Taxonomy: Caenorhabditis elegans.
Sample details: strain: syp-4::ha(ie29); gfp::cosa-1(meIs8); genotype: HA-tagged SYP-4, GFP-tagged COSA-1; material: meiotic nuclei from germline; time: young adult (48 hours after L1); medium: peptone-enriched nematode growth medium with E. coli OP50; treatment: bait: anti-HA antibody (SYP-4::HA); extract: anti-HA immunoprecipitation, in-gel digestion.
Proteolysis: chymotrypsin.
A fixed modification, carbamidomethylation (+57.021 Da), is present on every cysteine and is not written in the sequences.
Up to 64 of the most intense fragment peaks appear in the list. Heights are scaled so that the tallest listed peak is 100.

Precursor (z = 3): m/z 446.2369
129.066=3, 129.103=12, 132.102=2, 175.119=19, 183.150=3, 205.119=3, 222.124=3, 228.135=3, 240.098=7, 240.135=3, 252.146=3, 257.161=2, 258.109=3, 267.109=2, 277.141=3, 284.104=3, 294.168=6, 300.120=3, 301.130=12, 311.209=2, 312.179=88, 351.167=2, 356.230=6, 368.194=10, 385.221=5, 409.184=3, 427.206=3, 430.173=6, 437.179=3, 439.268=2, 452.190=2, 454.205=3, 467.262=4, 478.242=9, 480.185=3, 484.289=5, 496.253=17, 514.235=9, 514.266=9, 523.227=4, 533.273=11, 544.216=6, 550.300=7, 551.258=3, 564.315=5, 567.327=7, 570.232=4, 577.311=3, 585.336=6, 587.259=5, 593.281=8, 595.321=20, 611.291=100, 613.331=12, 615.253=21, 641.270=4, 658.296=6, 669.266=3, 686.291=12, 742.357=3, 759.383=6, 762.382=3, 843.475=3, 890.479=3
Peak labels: {"y1": 175.119, "y2": 312.179, "y3": 427.206, "y4": 514.235, "y5": 611.291, "b2": 258.109, "b4": 514.266, "b5": 613.331, "y2-18": 294.168, "y5-18": 593.281, "b2-18": 240.098, "b3-18": 368.194, "b4-18": 496.253, "b5-18": 595.321, "a5": 585.336, "internal QV": 228.135, "internal QK": 257.161, "internal PSD": 300.120, "internal KQV": 356.230, "internal QKQ": 385.221, "internal PSDH": 437.179, "internal QKQV": 484.289}
Candidates: {"EQKQVIPSDHR": 0.99}
Modified residues: none
Elemental formula: C56H93N19O19
Monoisotopic mass: 1335.6895 Da
Matched intensity: 62%
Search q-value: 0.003
From protein: Multifunctional fusion protein (alh-6, G5EC31)
Position in protein: 78-88
Species: Caenorhabditis elegans
Measured neutral mass: 1335.689 Da
Termini: one end was not made by the enzyme
Stretches of unproven order: E1-Q2, K3-Q4